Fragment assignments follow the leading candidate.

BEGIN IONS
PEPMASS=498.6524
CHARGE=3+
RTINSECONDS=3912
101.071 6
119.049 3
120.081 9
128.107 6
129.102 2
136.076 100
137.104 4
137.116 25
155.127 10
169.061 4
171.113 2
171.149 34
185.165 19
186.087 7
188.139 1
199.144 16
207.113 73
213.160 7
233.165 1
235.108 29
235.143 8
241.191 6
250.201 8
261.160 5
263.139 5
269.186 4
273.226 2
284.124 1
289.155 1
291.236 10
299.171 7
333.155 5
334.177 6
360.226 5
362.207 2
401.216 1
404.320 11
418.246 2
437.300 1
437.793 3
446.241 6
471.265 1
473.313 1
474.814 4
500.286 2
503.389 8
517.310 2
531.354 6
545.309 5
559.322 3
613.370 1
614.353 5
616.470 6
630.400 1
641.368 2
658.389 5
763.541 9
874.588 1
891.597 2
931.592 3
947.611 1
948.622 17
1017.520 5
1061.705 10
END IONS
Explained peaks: 155.13 = y1; 291.24 = y2; 404.32 = y3; 503.39 = y4; 616.47 = y5; 763.54 = y6; 891.60 = y7; 948.62 = y8; 474.81 = y8^2+; 1061.71 = y9; 531.35 = y9^2+; 235.11 = b2; 334.18 = b3; 137.12 = y1-H2O; 273.23 = y2-H2O; 437.79 = y7-NH3^2+; 931.59 = y8-NH3; 207.11 = a2; 171.11 = int. LG; 171.15 = int. VV-CO; 185.17 = int. VL-CO; 186.09 = int. GQ; 199.14 = int. VV; 213.16 = int. VL; 233.17 = int. FL-CO; 235.14 = int. YV-CO; 250.20 = int. LK[Label:13C(6)15N(2)]; 261.16 = int. FL; 263.14 = int. YV; 299.17 = int. LGQ; 333.16 = int. GQF; 360.23 = int. FLV; 362.21 = int. YVV; 446.24 = int. LGQF; 473.31 = int. FLVL; 101.07 = Imm-Q; 120.08 = Imm-F; 136.08 = Imm-Y
Interpretation: AYVVLGQFLVLK[Label:13C(6)15N(2)]K[Label:13C(6)15N(2)]
Posterior probability: 99%
Also possible: none
Theoretical neutral mass: 1492.9352 Da
Error: +0.1 ppm
Intensity explained: 87%
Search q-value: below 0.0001
Source protein: Barrier-to-autointegration factor (BANF1, O75531)
Position in protein: 42-54
Order not shown by the fragments: A1-Y2

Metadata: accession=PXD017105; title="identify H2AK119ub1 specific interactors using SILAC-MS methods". The sample originates from Homo sapiens. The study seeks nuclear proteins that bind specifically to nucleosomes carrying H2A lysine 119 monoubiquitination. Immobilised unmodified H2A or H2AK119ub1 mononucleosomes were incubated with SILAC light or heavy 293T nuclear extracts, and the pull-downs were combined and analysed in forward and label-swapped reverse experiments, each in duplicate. Proteins were cut into peptides with trypsin. Mass spectrometer Q Exactive, fragmentation HCD.